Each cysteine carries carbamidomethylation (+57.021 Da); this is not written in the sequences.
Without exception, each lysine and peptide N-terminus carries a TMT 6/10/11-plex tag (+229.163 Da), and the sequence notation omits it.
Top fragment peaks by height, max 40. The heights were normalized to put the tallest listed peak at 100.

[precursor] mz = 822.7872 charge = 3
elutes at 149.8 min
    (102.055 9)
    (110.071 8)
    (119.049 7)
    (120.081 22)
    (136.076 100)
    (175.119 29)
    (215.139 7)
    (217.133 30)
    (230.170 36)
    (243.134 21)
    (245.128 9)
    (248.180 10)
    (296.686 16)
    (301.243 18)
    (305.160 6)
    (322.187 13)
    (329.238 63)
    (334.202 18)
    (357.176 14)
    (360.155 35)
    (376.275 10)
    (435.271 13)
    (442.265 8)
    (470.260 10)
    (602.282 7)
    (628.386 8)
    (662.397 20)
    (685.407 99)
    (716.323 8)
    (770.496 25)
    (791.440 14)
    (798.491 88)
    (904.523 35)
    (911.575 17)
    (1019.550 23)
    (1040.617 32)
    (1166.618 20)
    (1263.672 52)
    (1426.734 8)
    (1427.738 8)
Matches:
#1 VPTTGIIEYPFDLENIIFR [99%]
Mods: only the fixed ones
Calculated mass: 2465.3409 Da
Intensity explained: 92%
Bonds covered: 15 of 18
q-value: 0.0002
Labelled peaks: 102.055 -> imm E | 120.081 -> imm F | 136.076 -> imm Y | 175.119 -> y1 | 215.139 -> internal-IE-CO | 217.133 -> internal-PF-CO | 230.170 -> intact tag | 243.134 -> internal-IE | 245.128 -> internal-PF | 301.243 -> a1 | 305.160 -> y2-NH3 | 322.187 -> y2 | 329.238 -> b1 | 357.176 -> internal-LEN | 360.155 -> internal-PFD | 435.271 -> y3 | 470.260 -> internal-LENI | 602.282 -> internal-PFDLE | 628.386 -> b4 | 662.397 -> y5 | 685.407 -> b5 | 716.323 -> internal-PFDLEN | 770.496 -> a6 | 791.440 -> y6 | 798.491 -> b6 | 904.523 -> y7 | 911.575 -> b7 | 1019.550 -> y8 | 1040.617 -> b8 | 1166.618 -> y9 | 1263.672 -> y10 | 1426.734 -> y11 | 1427.738 -> y11 isotope

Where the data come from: The sample was obtained from Mus musculus. Recorded for this sample: material: primary lung fibroblasts; tmt channels: control, hypoosmotic, hyperosmotic, low temperature, high temperature (duplicates) mixed in one run. The peptides result from digestion with trypsin. Spectra from Q Exactive, fragmentation method HCD.